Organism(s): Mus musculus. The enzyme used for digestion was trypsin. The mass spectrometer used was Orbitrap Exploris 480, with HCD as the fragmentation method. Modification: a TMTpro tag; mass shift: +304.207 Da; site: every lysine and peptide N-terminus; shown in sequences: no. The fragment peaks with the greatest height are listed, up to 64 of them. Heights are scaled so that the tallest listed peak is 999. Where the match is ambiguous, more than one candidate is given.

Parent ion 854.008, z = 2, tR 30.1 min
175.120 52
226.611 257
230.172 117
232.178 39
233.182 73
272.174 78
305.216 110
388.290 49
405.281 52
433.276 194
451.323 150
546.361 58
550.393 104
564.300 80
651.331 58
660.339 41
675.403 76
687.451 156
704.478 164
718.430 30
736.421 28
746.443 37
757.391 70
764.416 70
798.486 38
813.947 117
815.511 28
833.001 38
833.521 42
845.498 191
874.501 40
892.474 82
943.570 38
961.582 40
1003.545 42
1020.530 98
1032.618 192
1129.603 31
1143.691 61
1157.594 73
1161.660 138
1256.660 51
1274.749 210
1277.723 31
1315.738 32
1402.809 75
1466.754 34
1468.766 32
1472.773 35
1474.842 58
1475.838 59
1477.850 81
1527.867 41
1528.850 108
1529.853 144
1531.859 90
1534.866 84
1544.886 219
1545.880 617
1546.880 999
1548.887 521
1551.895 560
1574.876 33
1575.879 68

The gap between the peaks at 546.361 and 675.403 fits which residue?
It works out to 129.042, which fits glutamate (E) (residue mass 129.043).

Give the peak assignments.
175.120 (y1), 272.174 (y2), 704.478 (y3), 833.521 (y4), 961.582 (y5), 1032.618 (y6), 1161.660 (y7), 1274.749 (y8), 433.276 (b1), 546.361 (b2), 675.403 (b3), 746.443 (b4), 874.501 (b5), 1003.545 (b6), 718.430 (b7 2+), 687.451 (y3-NH3), 815.511 (y4-H2O), 943.570 (y5-H2O), 405.281 (a1), 845.498 (p-NH3 2+), 305.216 (intact tag)

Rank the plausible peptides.
1) QIEAQEKPR | 99%

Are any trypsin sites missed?
Zero missed sites.

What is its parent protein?
Spectrin beta chain, non-erythrocytic 1 (Sptbn1, Q62261), residues 1933 to 1941.